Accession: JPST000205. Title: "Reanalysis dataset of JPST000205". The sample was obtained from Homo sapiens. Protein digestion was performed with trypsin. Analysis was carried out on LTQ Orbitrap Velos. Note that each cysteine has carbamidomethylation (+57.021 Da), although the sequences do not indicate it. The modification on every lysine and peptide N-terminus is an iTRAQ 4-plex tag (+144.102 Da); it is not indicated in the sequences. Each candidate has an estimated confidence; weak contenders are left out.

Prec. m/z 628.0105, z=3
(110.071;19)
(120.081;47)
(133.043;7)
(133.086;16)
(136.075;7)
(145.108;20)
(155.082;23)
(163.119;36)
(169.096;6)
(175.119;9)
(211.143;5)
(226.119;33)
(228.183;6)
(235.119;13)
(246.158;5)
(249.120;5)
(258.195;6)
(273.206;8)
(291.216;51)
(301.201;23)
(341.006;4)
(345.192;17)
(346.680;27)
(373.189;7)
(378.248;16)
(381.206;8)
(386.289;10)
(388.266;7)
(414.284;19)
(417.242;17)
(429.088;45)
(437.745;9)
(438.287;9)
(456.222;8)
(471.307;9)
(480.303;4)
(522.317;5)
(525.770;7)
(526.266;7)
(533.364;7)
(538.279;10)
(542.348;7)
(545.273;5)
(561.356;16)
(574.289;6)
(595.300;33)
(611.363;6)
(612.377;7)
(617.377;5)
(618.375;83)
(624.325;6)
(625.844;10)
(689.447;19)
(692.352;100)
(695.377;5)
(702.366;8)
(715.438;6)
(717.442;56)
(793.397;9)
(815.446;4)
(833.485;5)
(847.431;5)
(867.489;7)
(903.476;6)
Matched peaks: 120.081 (imm F), 133.043 (imm C(cam)), 145.108 (cleaved tag), 155.082 (internal PG), 226.119 (internal PGA), 273.206 (a2), 291.216 (y1), 301.201 (b2), 346.680 (y5++), 373.189 (internal PGAF), 378.248 (y2), 386.289 (a3), 414.284 (b3), 538.279 (y3), 561.356 (b4), 574.289 (y10-H2O++), 595.300 (y4), 618.375 (b5), 689.447 (a6), 692.352 (y5), 717.442 (b6), 793.397 (y6)
Peptide candidates:
* GVLFGVPGAFTPGCSK (prob. 99%)
Modifications: only the fixed ones | Formula: C81[13C]6H136N20[15N]2O22S | Precursor error: +1.8 ppm | Share of listed intensity explained: 62% | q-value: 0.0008 | Source protein: Peroxiredoxin-5, mitochondrial (PRDX5, P30044) | Protein positions: 87-102 | Organism: Homo sapiens | Observed mass: 1881.010 Da